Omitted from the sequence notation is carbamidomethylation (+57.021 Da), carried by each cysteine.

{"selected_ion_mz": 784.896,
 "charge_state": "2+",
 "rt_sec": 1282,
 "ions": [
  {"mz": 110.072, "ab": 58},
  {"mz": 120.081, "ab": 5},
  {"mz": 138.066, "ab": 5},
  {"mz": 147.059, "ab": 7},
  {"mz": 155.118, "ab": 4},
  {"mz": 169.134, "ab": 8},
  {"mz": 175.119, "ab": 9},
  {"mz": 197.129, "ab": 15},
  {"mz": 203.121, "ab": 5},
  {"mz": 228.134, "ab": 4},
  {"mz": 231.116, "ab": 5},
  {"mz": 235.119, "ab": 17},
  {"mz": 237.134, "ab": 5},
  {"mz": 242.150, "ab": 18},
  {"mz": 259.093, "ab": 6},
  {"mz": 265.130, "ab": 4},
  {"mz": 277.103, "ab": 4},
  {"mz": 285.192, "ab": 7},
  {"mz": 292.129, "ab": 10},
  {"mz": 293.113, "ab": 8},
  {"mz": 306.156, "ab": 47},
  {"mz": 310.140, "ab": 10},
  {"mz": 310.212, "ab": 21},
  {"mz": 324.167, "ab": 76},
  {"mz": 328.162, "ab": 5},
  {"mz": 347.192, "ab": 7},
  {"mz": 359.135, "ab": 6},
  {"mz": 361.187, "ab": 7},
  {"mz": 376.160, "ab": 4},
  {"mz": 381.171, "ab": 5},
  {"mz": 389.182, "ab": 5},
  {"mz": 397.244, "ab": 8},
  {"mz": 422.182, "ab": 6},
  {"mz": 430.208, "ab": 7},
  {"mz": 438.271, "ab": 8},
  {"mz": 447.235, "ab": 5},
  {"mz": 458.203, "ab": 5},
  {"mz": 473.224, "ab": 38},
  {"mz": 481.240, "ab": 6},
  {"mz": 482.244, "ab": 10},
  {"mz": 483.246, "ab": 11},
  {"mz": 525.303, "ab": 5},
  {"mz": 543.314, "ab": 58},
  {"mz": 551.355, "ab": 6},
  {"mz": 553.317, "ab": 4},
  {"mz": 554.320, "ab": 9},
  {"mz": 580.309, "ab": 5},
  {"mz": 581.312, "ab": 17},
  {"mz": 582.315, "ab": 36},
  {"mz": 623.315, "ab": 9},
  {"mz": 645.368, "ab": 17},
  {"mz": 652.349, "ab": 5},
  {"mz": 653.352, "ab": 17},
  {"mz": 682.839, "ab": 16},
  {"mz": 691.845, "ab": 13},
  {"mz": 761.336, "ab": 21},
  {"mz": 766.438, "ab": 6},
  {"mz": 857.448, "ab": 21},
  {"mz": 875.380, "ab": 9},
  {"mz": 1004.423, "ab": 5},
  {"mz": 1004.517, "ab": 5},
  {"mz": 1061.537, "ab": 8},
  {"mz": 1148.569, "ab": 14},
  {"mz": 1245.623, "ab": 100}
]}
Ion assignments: immonium H (110.072); immonium F (120.081); y1 (175.119); internal HP (235.119); internal VH (237.134); internal SGF (292.129); b3-H2O (306.156); b3 (324.167); internal PSGF (389.182); y12^2+ (623.315); y6 (645.368); y13-H2O^2+ (682.839); y13^2+ (691.845); y8 (857.448); y9 (1004.517); y10 (1061.537); y11 (1148.569); y12 (1245.623)
Best candidate: SVHPSGFPDTANAIR
Confidence in the match: 99%
Modified residues: none
Monoisotopic mass: 1567.7743 Da
Explained intensity: 48%
Backbone bonds with an ion: 8 of 14
Measured neutral mass: 1567.777 Da
Order not fixed by the main ion series: S1-V2, P8-D9, T10-I14

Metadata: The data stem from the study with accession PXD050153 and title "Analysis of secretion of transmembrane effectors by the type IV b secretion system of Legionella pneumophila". The sample is from Legionella pneumophila. Enzyme used for proteolysis: trypsin. Instrument: Q Exactive; fragmentation: HCD.